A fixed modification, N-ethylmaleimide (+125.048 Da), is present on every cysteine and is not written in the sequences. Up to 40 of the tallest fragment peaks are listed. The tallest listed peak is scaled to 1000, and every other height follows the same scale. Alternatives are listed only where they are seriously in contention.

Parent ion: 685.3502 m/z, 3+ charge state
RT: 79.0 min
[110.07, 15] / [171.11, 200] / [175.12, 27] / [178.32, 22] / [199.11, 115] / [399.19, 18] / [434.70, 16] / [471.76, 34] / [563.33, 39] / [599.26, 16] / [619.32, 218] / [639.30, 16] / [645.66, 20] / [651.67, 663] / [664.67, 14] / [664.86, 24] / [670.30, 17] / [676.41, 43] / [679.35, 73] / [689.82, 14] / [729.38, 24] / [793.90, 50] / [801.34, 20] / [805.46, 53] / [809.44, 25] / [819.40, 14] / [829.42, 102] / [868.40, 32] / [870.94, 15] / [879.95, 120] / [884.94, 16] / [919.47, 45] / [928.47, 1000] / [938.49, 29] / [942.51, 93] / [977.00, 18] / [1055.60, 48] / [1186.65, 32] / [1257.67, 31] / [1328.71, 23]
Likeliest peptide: TPPTAEEAAMLHELFIQR 0.99
Mods: none; Molecular formula: C91H144N24O28S; Calculated monoisotopic mass: 2053.0303 Da; Precursor mass error: -0.7 ppm; Bond coverage: 15 of 17; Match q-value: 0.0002; Neutral mass: 2053.029 Da
Peak identities: y1 = 175.12, y4 = 563.33, y5 = 676.41, y6 = 805.46, y7 = 942.51, y7(2+) = 471.76, y8 = 1055.60, y9 = 1186.65, y10 = 1257.67, y11 = 1328.71, y11(2+) = 664.86, y12(2+) = 729.38, y13(2+) = 793.90, y14(2+) = 829.42, y15(2+) = 879.95, y16(2+) = 928.47, y16(3+) = 619.32, y17(2+) = 977.00, y17(3+) = 651.67, b2 = 199.11, b9 = 868.40, b13(2+) = 689.82, y15-H2O(2+) = 870.94, y16-H2O(2+) = 919.47, a2 = 171.11, prec-H2O(3+) = 679.35, internal PTAE = 399.19, internal PTAEEA = 599.26, imm H = 110.07

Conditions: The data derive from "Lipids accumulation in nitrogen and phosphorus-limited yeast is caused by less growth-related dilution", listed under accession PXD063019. The study covers Yarrowia lipolytica and Rhodotorula toruloides. Experimental condition: strain: IFO0880; material: cells; method: label-free data-dependent acquisition, Orbitrap Fusion Lumos. The enzyme used for digestion was trypsin. These are HCD spectra.